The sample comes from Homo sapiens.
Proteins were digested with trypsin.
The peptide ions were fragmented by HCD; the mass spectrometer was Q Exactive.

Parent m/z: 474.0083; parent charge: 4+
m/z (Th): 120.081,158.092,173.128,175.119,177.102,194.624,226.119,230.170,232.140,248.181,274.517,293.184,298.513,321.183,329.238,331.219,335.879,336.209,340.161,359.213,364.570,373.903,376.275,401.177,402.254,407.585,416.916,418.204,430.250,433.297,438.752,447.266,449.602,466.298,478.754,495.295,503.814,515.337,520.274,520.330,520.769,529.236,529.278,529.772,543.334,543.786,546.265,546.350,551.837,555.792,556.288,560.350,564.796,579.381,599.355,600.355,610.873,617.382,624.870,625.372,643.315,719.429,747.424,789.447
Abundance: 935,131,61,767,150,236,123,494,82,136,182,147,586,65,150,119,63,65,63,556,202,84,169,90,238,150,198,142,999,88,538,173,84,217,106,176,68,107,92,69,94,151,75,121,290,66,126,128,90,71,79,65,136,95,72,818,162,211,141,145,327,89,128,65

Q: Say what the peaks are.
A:
- y1, 175.119
- y2, 331.219
- y3++, 194.624
- b1, 359.213
- b2, 430.250
- b3, 543.334
- b4, 600.355
- b5, 747.424
- y1-NH3, 158.092
- y5-H2O++, 321.183
- y8-H2O++, 478.754
- y9-H2O++, 529.278
- y9-NH3++, 529.772
- y10-H2O++, 564.796
- a2, 402.254
- a3, 515.337
- a5, 719.429
- F immonium, 120.081
- tag ion, 230.170

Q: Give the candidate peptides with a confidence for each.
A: (+229.16)-EAIGFATTVDRDGRR [0.99]